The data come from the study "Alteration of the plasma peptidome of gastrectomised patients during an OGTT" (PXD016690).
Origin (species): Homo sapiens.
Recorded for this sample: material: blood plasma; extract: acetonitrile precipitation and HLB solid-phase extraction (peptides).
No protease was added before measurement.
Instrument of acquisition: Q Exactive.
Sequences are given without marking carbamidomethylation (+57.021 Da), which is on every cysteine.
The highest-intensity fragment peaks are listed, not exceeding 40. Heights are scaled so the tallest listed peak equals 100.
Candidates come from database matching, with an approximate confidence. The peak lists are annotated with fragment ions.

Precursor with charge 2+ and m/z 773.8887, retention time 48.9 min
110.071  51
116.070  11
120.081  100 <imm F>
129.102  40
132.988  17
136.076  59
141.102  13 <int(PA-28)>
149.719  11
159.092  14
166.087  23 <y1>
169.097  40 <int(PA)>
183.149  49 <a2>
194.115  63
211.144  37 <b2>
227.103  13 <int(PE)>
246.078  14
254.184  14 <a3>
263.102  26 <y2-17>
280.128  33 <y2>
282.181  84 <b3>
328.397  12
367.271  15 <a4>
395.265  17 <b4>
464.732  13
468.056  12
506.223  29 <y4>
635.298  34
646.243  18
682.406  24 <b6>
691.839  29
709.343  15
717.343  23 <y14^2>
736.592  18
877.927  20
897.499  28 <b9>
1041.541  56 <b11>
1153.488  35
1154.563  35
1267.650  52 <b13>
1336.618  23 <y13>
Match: LPAIMRSGASGPENF - high, 99%
Mods: none; Formula: C67H107N19O21S; Theoretical neutral mass: 1545.7610 Da; Precursor mass error: +1.2 ppm; Share of listed intensity explained: 57%; Backbone bonds with an ion: 9 of 14; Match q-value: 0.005; Taxon: Homo sapiens; Order not shown by the fragments: M5-R6, S7-A9, S10-G11, P12-E13